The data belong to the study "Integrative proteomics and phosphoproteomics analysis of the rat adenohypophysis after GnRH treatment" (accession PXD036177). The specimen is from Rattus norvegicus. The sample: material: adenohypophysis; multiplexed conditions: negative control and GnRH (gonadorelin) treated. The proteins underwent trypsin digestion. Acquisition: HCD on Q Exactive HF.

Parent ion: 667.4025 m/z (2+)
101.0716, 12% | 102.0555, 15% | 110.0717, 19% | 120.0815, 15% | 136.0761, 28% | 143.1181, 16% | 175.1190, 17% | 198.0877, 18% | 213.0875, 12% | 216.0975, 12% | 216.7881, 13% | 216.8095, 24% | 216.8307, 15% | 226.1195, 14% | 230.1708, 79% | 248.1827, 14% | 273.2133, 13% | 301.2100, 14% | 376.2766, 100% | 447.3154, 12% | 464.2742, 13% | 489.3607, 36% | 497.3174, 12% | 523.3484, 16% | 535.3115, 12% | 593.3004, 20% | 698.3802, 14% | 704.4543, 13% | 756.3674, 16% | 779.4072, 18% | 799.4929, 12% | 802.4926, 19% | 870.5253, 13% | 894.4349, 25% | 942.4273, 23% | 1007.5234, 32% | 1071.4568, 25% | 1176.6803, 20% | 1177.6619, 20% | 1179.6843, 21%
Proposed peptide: [TMT6plex]-AYAYLFK[TMT6plex]
Match probability: 99%
Molecular formula: C61[13C]8H102N10[15N]2O14; Calculated mass: 1332.7848 Da; Backbone bonds with an ion: 6 of 6; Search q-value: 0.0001
Interpreted peaks: 120.0815 imm. F | 136.0761 imm. Y | 230.1708 cleaved tag | 273.2133 a1+ | 301.2100 b1+ | 376.2766 y1+ | 464.2742 b2+ | 523.3484 y2+ | 535.3115 b3+ | 698.3802 b4+ | 799.4929 y4+ | 870.5253 y5+